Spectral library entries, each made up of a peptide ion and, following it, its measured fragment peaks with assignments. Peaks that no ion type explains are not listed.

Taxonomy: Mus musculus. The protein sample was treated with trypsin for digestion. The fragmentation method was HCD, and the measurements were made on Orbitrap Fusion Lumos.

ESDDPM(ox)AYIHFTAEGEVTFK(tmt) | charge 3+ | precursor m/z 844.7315
624.391 1000 [y3]
376.275 610 [y1]
523.344 601 [y2]
723.459 383 [y4]
909.524 329 [y6]
230.170 225 [cleaved tag]
1210.650 205 [y9]
1357.718 191 [y10]
1109.604 169 [y8]
120.081 158 [immonium F]
1038.568 156 [y7]
245.095 138 [internal PM(ox)]
1494.781 124 [y11]
429.125 111 [b4-H2O]
479.196 106 [internal PM(ox)AY]
1011.530 93 [y16-CH4SO++]
316.132 92 [internal PM(ox)A]
526.179 90 [b5-H2O]
285.134 85 [internal HF]
221.128 79 [internal FT-CO]
852.501 77 [y5]
729.337 75 [internal PM(ox)AYIH]
314.098 74 [b3-H2O]
747.895 59 [y11++]
199.071 58 [b2-H2O]
258.108 56 [internal AEG]
1192.641 56 [y9-H2O]
257.139 52 [internal HF-CO]
414.214 50 [internal YIH]
673.214 49 [b6-H2O]
592.280 47 [internal PM(ox)AYI]
249.123 46 [internal FT]
1043.528 45 [y16++]
1339.705 43 [y10-H2O]
136.075 42 [immonium Y]
318.092 42 [internal SDD]
217.082 41 [b2]
251.150 41 [internal IH]
189.087 40 [a2]
Posterior probability: 98%

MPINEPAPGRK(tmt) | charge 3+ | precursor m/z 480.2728
427.774 1000 [y6++]
549.317 864 [y8++]
605.859 571 [y9++]
183.149 379 [internal PI-CO]
669.424 305 [y4-NH3]
854.540 299 [y6]
654.385 299 [y10++]
230.170 222 [cleaved tag]
335.216 209 [y4-NH3++]
376.276 205 [y1]
837.514 146 [y6-NH3]
492.296 123 [y7++]
540.804 113 [y8-NH3++]
343.729 104 [y4++]
325.187 101 [internal PIN]
211.144 98 [internal PI]
686.451 93 [y4]
483.290 81 [y7-H2O++]
419.261 80 [y6-NH3++]
342.185 78 [b3]
201.106 77 [a2]
1097.625 69 [y8]
244.093 66 [internal NE]
740.461 61 [y5-NH3]
572.372 58 [y3-NH3]
228.134 53 [internal IN]
216.098 52 [internal NE-CO]
454.230 48 [internal PINE]
226.082 43 [internal NE-H2O]
757.488 40 [y5]
597.346 36 [y9-NH3++]
141.102 36 [internal PA-CO]
169.097 35 [internal PA]
229.100 35 [b2]
983.583 34 [y7]
540.311 33 [y8-H2O++]
379.248 33 [y5++]
Posterior probability: 99%